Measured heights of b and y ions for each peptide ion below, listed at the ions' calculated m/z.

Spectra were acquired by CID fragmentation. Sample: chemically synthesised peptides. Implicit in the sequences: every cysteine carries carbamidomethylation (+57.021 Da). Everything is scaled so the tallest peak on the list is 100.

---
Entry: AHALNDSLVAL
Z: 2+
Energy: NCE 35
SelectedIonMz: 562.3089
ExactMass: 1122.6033
ions:
  203.139: 16.4  # y(2)
  209.103: 0.2  # b(2)
  280.140: 0.3  # b(3)
  302.207: 3.8  # y(3)
  355.167: 0.1  # b(7)++
  393.224: 0.7  # b(4)
  411.709: 2.9  # b(8)++
  415.292: 1.1  # y(4)
  461.243: 48.2  # b(9)++
  496.762: 100.0  # b(10)++
  502.324: 0.8  # y(5)
  507.267: 1.4  # b(5)
  617.350: 0.5  # y(6)
  622.294: 1.9  # b(6)
  709.326: 0.8  # b(7)
  731.393: 0.7  # y(7)
  822.410: 13.2  # b(8)
  844.477: 0.2  # y(8)
  915.515: 0.2  # y(9)
  921.479: 47.4  # b(9)
  992.516: 6.3  # b(10)

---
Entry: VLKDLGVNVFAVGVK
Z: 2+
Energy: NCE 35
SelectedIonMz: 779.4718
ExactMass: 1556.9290
ions:
  246.181: 0.8  # y(2)
  303.203: 21.4  # y(3)
  341.255: 4.9  # b(3)
  360.226: 0.6  # y(7)++
  363.231: 1.3  # b(7)++
  402.271: 11.5  # y(4)
  417.248: 2.7  # y(8)++
  420.253: 1.6  # b(8)++
  456.282: 24.0  # b(4)
  473.308: 17.5  # y(5)
  495.293: 3.4  # y(10)++
  543.321: 4.2  # b(10)++
  551.835: 2.8  # y(11)++
  569.366: 34.9  # b(5)
  609.348: 6.1  # y(12)++
  620.377: 22.9  # y(6)
  626.387: 12.2  # b(6)
  628.374: 3.9  # b(12)++
  673.396: 100.0  # y(13)++
  706.419: 9.6  # b(14)++
  719.445: 12.2  # y(7)
  725.456: 28.2  # b(7)
  729.938: 25.3  # y(14)++
  833.488: 44.5  # y(8)
  839.499: 7.2  # b(8)
  932.556: 19.2  # y(9)
  938.567: 14.8  # b(9)
  989.578: 97.9  # y(10)
  1085.635: 23.0  # b(10)
  1102.662: 44.7  # y(11)
  1156.672: 10.5  # b(11)
  1217.689: 59.9  # y(12)
  1255.741: 20.0  # b(12)
  1312.762: 4.3  # b(13)
  1345.784: 4.6  # y(13)
  1411.831: 11.8  # b(14)

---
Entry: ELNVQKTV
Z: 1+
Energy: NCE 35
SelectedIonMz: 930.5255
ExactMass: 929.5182
ions:
  347.229: 13.3  # y(3)
  357.177: 16.1  # b(3)
  456.245: 24.3  # b(4)
  475.287: 19.4  # y(4)
  574.356: 8.9  # y(5)
  584.304: 32.9  # b(5)
  688.399: 14.8  # y(6)
  712.399: 20.0  # b(6)
  801.483: 11.2  # y(7)
  813.446: 100.0  # b(7)